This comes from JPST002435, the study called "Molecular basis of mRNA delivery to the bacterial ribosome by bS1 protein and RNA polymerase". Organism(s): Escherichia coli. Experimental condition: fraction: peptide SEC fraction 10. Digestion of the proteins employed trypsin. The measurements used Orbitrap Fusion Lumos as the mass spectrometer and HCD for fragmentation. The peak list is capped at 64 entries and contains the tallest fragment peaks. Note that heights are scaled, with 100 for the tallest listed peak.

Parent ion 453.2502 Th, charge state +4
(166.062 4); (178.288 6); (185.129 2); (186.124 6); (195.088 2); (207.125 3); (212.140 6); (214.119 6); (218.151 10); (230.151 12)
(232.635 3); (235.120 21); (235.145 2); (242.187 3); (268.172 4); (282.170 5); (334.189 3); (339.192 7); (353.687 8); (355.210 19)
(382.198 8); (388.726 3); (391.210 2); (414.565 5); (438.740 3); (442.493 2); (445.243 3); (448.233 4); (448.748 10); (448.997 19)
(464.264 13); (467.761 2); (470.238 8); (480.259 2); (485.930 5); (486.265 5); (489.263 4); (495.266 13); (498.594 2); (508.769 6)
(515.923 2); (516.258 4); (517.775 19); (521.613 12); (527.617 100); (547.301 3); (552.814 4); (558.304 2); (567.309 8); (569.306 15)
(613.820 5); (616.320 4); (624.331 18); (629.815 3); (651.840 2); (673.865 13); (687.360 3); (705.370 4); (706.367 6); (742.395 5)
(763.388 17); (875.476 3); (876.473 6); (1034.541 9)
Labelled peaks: none made
Top hit: no confident match
Precursor neutral mass: 1808.972 Da